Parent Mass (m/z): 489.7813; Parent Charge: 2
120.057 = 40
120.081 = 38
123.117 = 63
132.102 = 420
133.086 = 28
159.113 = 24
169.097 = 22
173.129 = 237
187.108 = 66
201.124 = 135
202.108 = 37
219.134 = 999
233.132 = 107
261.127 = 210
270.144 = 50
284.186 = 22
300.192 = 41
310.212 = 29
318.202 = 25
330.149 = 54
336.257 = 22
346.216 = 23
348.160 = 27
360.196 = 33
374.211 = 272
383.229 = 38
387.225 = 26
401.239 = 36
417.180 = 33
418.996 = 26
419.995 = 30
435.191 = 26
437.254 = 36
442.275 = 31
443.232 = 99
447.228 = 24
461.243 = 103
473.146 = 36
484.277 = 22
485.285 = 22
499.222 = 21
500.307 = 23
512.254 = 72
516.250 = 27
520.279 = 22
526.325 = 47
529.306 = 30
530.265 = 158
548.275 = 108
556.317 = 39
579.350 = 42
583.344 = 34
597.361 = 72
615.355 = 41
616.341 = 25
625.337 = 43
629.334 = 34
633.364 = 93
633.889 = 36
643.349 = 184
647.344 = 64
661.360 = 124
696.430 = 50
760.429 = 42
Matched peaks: y1 +L at 132.10 | y2 +S at 219.13 | y3 +V at 318.20 | b2 +M[Oxidation]L at 261.13 | b3 +L at 374.21 | b4 +S at 461.24 | b5 +S at 548.28 | b6 +L at 661.36 | b7 +V at 760.43 | y2-18 at 201.12 | y3-18 at 300.19 | y5-18 at 500.31 | b3-64 at 310.21 | b4-18 at 443.23 | b5-64 at 484.28 | b5-18 at 530.27 | b6-64 at 597.36 | b6-18 at 643.35 | b7-64 at 696.43 | a2 at 233.13 | a3 at 346.22 | a5 at 520.28 | a6 at 633.36 | internal-VS-28 at 159.11 | internal-VS-18 at 169.10 | internal-VS at 187.11 | internal-SSLV at 387.23 | internal-LLSS at 401.24
Top candidate: M[Oxidation]LLSSLVSL (secure, 99%)
Chemical formula: C43H79N9O14S
Calculated monoisotopic mass: 977.5467 Da
Share of listed intensity explained: 70%
Bond coverage: 7 of 8
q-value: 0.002
Protein match: Vitamin K epoxide reductase complex subunit 1 (VKORC1, Q9BQB6)
Species: Homo sapiens
Observed mass: 977.548 Da

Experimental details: Organism(s): Homo sapiens. HLA-I immunoprecipitation from isolated hepatocytes; peptides eluted with 0.15% TFA, 10 kDa filtered, C18/HLB desalted; nanoLC (50 cm C18, 2 h gradient) on Orbitrap Fusion Lumos, positive mode, DDA with HCD fragmentation. Recorded for this sample: extract: HLA-I bound peptides (immunoprecipitation). These peptides were analyzed without prior protease digestion. Setup: Orbitrap Fusion Lumos, HCD.